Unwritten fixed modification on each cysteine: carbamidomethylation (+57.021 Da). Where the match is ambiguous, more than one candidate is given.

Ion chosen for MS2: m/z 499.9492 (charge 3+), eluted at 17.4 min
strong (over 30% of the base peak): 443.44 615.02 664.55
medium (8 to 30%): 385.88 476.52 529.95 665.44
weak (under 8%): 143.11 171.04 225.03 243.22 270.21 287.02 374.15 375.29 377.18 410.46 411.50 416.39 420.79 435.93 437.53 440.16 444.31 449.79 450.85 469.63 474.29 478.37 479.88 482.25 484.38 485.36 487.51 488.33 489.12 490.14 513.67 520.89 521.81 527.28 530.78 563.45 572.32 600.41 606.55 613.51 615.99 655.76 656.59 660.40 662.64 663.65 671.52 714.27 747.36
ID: AVVK(ac)CKPTSPGRR, almost certain, 99%
Theoretical neutral mass: 1496.8246 Da
Backbone bonds with an ion: 8 of 12
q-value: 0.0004
Precursor neutral mass: 1496.826 Da
Stretches of unproven order: P7-S9, P10-R12
Peak assignments: b2 at 171.04, b3 at 270.21, y7^2 at 385.88, b4 at 440.16, y11^3 at 443.44, y8^2 at 449.79, y12^3 at 476.52, y4 at 485.36, y9^2 at 529.95, y10^2 at 615.02, b12^2 at 662.64, y11^2 at 664.55

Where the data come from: The proteins were cleaved with trypsin. Mass spectrometer LTQ Orbitrap Elite, fragmentation CID. Fragments were measured at unit resolution, so match them within 0.5 m/z.